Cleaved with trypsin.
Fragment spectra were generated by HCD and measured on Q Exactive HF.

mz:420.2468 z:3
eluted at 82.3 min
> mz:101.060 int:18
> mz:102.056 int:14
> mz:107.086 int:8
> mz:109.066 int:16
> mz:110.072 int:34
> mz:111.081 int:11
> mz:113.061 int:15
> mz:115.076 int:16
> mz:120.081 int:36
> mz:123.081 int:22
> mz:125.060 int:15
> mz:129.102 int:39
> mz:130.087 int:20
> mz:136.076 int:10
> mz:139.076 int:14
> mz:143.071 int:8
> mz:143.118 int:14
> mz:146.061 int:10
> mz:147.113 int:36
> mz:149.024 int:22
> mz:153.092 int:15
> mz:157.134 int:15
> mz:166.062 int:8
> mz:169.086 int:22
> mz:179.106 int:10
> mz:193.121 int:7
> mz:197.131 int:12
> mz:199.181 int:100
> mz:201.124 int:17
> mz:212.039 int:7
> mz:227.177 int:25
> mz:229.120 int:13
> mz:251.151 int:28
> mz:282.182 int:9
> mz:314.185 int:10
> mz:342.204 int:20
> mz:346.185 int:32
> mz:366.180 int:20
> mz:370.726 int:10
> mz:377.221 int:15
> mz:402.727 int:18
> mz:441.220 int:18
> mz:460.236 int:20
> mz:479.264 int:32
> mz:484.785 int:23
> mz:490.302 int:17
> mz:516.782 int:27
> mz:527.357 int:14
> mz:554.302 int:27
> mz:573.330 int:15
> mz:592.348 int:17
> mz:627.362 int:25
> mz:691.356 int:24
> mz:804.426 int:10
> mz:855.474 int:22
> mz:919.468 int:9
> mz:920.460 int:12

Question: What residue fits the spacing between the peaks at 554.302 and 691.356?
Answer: A residue mass of 137.059, that of histidine (H), matches the observed gap of 137.054.

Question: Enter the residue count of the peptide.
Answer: It contains 10 residues.

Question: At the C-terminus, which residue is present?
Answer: Residue: lysine (K).

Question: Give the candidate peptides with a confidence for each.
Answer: ILLDIHIFM(ox)K [99%]

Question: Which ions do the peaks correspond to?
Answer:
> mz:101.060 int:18 [none]
> mz:102.056 int:14 [none]
> mz:107.086 int:8 [none]
> mz:109.066 int:16 [none]
> mz:110.072 int:34 [imm H]
> mz:111.081 int:11 [none]
> mz:113.061 int:15 [none]
> mz:115.076 int:16 [none]
> mz:120.081 int:36 [imm F]
> mz:123.081 int:22 [none]
> mz:125.060 int:15 [none]
> mz:129.102 int:39 [y1-H2O]
> mz:130.087 int:20 [y1-NH3]
> mz:136.076 int:10 [none]
> mz:139.076 int:14 [none]
> mz:143.071 int:8 [none]
> mz:143.118 int:14 [none]
> mz:146.061 int:10 [none]
> mz:147.113 int:36 [y1]
> mz:149.024 int:22 [none]
> mz:153.092 int:15 [none]
> mz:157.134 int:15 [none]
> mz:166.062 int:8 [none]
> mz:169.086 int:22 [none]
> mz:179.106 int:10 [none]
> mz:193.121 int:7 [none]
> mz:197.131 int:12 [none]
> mz:199.181 int:100 [a2]
> mz:201.124 int:17 [none]
> mz:212.039 int:7 [none]
> mz:227.177 int:25 [b2]
> mz:229.120 int:13 [none]
> mz:251.151 int:28 [none]
> mz:282.182 int:9 [none]
> mz:314.185 int:10 [y5-CH4SO++]
> mz:342.204 int:20 [int LLD]
> mz:346.185 int:32 [y5++]
> mz:366.180 int:20 [int DIH]
> mz:370.726 int:10 [y6-CH4SO++]
> mz:377.221 int:15 [y3-CH4SO]
> mz:402.727 int:18 [y6++]
> mz:441.220 int:18 [y3]
> mz:460.236 int:20 [y7++]
> mz:479.264 int:32 [int LDIH]
> mz:484.785 int:23 [y8-CH4SO++]
> mz:490.302 int:17 [y4-CH4SO]
> mz:516.782 int:27 [y8++]
> mz:527.357 int:14 [none]
> mz:554.302 int:27 [y4]
> mz:573.330 int:15 [y9++]
> mz:592.348 int:17 [none]
> mz:627.362 int:25 [y5-CH4SO]
> mz:691.356 int:24 [y5]
> mz:804.426 int:10 [none]
> mz:855.474 int:22 [y7-CH4SO]
> mz:919.468 int:9 [y7]
> mz:920.460 int:12 [none]

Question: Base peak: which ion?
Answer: mz=199.181; ion=a2; description=the first 2 residues (IL), charge 1+, minus CO